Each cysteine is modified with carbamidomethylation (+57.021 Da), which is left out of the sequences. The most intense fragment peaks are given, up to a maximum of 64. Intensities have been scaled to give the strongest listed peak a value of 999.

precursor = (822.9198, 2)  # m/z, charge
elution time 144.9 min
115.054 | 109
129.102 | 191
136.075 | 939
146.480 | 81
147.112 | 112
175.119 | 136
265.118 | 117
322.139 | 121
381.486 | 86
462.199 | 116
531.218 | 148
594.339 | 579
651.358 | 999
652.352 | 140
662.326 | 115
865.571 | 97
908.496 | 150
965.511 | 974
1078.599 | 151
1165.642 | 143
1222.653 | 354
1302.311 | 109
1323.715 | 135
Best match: SAYTGSIGSGIGPPPQR (confidence 0.99)
Modifications: none
Elemental formula: C71H113N21O24
Theoretical neutral mass: 1643.8267 Da
Matched intensity: 82%
Bond coverage: 9 of 16
Protein: Uncharacterized protein (TRIADDRAFT_2109, B3SDI7)
Observed mass: 1643.825 Da
Order taken from the database: S1-Y3, S9-I11, P13-Q16
Marked peaks: 175.119 y1, 594.339 y5, 651.358 y6, 908.496 y9, 965.511 y10, 1078.599 y11, 1165.642 y12, 1222.653 y13, 1323.715 y14, 322.139 b3, 462.199 b5-H2O, 662.326 b7-H2O, 265.118 internal-YT, 136.075 imm Y

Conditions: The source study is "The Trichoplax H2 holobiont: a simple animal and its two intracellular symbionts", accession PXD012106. The sample is from Trichoplax sp. H2. Conditions of this sample: material: whole animals. Enzymatic digestion was performed using trypsin. Acquired on Q Exactive with HCD.